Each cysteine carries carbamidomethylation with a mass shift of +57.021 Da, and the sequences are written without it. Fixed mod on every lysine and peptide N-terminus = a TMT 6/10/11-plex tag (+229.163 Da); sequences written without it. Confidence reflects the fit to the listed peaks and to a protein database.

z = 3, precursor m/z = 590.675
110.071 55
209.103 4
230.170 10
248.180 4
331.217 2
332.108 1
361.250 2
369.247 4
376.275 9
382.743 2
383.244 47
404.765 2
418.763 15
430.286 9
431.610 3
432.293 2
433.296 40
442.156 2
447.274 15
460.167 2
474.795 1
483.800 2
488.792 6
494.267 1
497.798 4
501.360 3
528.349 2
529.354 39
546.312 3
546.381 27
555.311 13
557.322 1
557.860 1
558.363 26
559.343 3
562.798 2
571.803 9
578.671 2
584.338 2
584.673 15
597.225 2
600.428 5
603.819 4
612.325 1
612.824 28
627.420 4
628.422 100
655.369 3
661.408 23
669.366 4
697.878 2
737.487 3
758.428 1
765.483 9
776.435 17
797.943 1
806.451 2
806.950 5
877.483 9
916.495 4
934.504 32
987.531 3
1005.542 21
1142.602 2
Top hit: TVVVHAGTDDLGK
Confidence in the match: high
Modified residues: only the fixed ones
Formula: C72[13C]8H134N18[15N]2O24
Bonds covered: 12 of 12
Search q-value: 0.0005
Source protein: Superoxide dismutase [Cu-Zn] (CTHT_0013440, G0S1F8)
Species: Chaetomium thermophilum
Labelled peaks: y1 (376.275); y2 (433.296); y3 (546.381); y4 (661.408); y5 (776.435); y6 (877.483); y7 (934.504); y8 (1005.542); y9 (1142.602); y9++ (571.803); b1 (331.217); b2 (430.286); b3 (529.354); b4 (628.422); b5 (765.483); b5++ (383.244); b6++ (418.763); b7++ (447.274); b8++ (497.798); b9++ (555.311); b10++ (612.824); b11++ (669.366); b12++ (697.878); y5-H2O (758.428); y7-H2O (916.495); y8-H2O (987.531); y8-H2O++ (494.267); y9-H2O++ (562.798); b8-H2O++ (488.792); b10-H2O++ (603.819); a3 (501.360); a4 (600.428); a5 (737.487); precursor-H2O+++ (584.673); internal HA (209.103); internal TDD (332.108); Imm-H (110.071); whole tag (230.170)

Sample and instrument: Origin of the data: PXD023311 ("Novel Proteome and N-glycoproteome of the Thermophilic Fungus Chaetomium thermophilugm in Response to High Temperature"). The sample analysed here came from Thermochaetoides thermophila. The sample: strain: CGMCC 3.17990; material: mycelium; medium: CCM medium; time: 3 days growth; temperature: 30, 50 and 55 °C mixed in one TMT set; fraction: 16. Proteins were subjected to digestion with trypsin. MS2 spectra: HCD, acquired on Q Exactive Plus.